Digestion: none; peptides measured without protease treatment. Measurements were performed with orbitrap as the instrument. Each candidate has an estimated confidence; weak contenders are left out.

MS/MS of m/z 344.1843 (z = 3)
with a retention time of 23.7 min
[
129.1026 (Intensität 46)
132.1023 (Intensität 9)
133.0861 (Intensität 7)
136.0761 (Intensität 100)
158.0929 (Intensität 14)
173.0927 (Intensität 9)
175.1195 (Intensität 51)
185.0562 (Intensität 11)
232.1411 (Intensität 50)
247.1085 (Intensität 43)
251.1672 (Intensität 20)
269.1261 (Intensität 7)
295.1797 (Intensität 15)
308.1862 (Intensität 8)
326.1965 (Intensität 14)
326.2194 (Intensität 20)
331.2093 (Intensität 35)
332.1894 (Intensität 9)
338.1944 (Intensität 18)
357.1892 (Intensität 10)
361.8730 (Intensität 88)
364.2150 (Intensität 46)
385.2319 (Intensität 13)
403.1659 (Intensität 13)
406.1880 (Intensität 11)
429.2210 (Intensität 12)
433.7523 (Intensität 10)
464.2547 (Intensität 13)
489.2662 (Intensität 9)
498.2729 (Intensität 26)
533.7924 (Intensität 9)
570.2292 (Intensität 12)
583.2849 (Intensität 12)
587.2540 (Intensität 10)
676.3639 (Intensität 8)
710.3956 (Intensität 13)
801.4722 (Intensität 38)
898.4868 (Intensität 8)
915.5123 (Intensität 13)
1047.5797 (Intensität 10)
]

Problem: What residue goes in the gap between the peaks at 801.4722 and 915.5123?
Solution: The gap equals 114.0401 and corresponds to asparagine (N), which has a residue mass of 114.0429.

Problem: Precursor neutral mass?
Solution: Result 1029.531 Da; calc: (m/z − 1.00728) × 3.

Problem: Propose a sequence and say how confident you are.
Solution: DNSRNLVGR, high

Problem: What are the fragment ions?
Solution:
y1-NH3: 158.0929
y1: 175.1195
y2: 232.1411
y3: 331.2093
b5-NH3: 570.2292
b5: 587.2540
y7: 801.4722
y8-NH3: 898.4868
y8: 915.5123